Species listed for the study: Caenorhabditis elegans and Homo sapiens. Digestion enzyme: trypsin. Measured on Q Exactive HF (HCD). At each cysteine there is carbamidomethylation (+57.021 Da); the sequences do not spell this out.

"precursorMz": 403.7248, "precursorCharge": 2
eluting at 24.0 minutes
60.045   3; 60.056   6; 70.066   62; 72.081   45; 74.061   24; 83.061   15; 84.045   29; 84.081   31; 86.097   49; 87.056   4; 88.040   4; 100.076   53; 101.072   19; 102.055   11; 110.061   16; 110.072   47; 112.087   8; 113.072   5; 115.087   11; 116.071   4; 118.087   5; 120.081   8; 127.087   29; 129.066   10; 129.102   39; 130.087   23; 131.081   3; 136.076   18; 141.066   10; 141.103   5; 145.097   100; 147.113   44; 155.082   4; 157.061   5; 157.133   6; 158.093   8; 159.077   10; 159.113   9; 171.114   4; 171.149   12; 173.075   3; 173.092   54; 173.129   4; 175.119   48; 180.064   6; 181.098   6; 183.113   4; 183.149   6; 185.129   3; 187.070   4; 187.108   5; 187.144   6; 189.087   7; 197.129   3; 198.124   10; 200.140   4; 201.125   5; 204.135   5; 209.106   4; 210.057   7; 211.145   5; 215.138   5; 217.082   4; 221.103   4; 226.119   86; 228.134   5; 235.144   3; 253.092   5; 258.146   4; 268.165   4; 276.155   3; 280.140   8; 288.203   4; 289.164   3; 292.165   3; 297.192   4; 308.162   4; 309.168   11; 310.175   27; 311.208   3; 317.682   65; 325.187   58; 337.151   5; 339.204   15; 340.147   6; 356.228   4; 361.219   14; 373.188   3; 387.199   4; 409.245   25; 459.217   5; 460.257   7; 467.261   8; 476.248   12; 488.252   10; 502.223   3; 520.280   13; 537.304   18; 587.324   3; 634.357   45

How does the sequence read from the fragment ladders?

From precursor m/z 403.7248 and charge 2+, the neutral mass comes to 805.435 Da.

y ladder (C-terminus first), start = water + proton (19.018):
y1 147.113: +128.095 = K
y2 310.175: +163.062 = Y
y3 409.245: +99.070 = V
y4 537.304: +128.059 = Q
y5 634.357: +97.053 = P
Spacing between the final y ion and MH+: 172.09 = a gap that could be A + T

That gives [172.09 Da]PQVYK; these steps do not settle the rest.

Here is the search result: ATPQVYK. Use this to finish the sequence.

AT accounts for the 172.09 gap (calc. 172.085).
Peptide mass: 805.433 Da (calculated).

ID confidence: 0.95
Peak identities: imm P at 70.066; imm V at 72.081; imm T at 74.061; imm Q-NH3 at 84.045; imm K-NH3 at 84.081; imm Q at 101.072; y1-H2O at 129.102; y1-NH3 at 130.087; imm Y at 136.076; a2 at 145.097; y1 at 147.113; b2-H2O at 155.082; b2 at 173.092; y2-H2O at 292.165; y5-NH3^2+ at 309.168; y2 at 310.175; y5^2+ at 317.682; internal-PQV at 325.187; y3 at 409.245; internal-PQVY at 488.252; y4-NH3 at 520.280; y4 at 537.304; y5 at 634.357